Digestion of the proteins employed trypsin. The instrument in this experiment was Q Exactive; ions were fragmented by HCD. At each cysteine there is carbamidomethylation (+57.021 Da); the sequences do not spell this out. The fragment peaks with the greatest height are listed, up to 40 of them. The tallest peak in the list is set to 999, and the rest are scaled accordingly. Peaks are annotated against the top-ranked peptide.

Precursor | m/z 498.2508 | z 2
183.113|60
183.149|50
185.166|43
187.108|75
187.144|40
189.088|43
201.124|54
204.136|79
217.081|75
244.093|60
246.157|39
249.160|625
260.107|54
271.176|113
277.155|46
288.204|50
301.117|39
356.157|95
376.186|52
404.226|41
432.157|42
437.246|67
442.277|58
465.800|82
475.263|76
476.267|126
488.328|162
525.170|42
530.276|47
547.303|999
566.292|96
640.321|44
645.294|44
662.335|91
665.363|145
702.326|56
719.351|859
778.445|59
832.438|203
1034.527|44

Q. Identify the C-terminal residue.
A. Residue: arginine (R).

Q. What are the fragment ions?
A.
mz,ion
547.303,y(5)
719.351,y(7)
249.160,a(2)
832.438,y(8)
476.267,y(4)
271.176,y(2)-NH3
662.335,y(6)
244.093,int. GDA
702.326,y(7)-NH3
260.107,int. AGM
288.204,y(2)
530.276,y(5)-NH3
277.155,b(2)
301.117,int. GDAG

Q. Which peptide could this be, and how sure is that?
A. YLGDAGMLR
Chance of being right: 0.99
Not ruled out: -